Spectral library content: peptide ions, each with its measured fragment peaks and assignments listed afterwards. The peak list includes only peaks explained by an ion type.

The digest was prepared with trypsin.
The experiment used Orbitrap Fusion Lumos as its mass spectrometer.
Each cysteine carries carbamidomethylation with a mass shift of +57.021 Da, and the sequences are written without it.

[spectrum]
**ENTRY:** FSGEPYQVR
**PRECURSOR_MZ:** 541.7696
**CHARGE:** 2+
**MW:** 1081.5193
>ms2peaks
120.081;56 (immonium F) / 136.076;7 (immonium Y) / 145.061;3 (internal SG) / 159.077;3 (internal GE-CO) / 175.120;13 (y_1) /
187.072;6 (internal GE) / 207.114;29 (a_2) / 217.098;6 (b_2-H2O) / 235.109;15 (b_2) / 274.119;17 (b_3-H2O) /
274.189;3 (y_2) / 292.130;6 (b_3) / 331.687;10 (y_5^2+) / 389.184;4 (internal PYQ) / 393.180;7 (a_4) /
402.249;4 (y_3) / 421.173;4 (b_4) / 565.312;5 (y_4) / 645.339;5 (y_5-NH3) / 662.364;100 (y_5) /
791.402;7 (y_6) / 848.428;47 (y_7) / 917.447;3 (y_8-H2O) / 935.460;32 (y_8)
Match probability: 99%

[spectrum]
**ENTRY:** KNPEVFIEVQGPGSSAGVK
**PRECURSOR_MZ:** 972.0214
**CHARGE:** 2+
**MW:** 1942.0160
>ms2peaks
212.104;27 (internal GPG) / 226.119;27 (b_2-NH3) / 228.134;16 (internal AGV) / 243.142;18 (b_2) / 326.174;41 (internal PEV) /
473.244;17 (internal PEVF) / 551.280;21 (b_5-NH3) / 568.311;18 (b_5) / 702.378;37 (y_8) / 715.373;23 (b_6) /
759.404;96 (y_9) / 828.466;17 (b_7) / 869.441;18 (y_10-H2O) / 870.427;27 (y_10-NH3) / 887.461;19 (y_10) /
986.530;48 (y_11) / 1056.555;18 (b_9) / 1097.574;17 (y_12-H2O) / 1115.562;65 (y_12) / 1228.653;49 (y_13) /
1375.725;100 (y_14) / 1474.804;21 (y_15) / 1700.880;81 (y_17)
Match probability: 99%